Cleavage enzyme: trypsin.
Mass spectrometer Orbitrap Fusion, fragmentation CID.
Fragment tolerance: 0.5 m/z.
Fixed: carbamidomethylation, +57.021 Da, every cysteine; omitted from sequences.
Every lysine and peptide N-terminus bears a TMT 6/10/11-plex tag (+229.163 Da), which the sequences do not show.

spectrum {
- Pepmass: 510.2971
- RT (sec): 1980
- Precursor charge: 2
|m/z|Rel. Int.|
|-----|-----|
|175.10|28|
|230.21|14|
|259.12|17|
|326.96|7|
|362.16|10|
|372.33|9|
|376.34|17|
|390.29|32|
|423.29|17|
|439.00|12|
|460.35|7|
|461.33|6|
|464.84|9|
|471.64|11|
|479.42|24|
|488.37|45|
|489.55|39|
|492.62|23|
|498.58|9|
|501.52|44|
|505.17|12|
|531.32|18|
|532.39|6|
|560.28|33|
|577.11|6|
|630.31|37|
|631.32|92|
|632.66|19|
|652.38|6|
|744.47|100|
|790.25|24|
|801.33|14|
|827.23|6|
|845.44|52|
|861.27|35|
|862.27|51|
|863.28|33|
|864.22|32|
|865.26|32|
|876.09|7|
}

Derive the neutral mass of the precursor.
1018.580 Da, calculated as (m/z − 1.00728) × 2.

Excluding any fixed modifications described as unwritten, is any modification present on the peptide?
No modification to report.

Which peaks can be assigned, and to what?
  175.10 y1
  460.35 y4
  531.32 y5
  630.31 y6
  390.29 b1
  560.28 b3
  631.32 b4
  744.47 b5
  845.44 b6
  259.12 y2-NH3
  362.16 a1
  501.52 parent-H2O++

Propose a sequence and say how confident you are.
CVAALTR
Chance of being right: 99%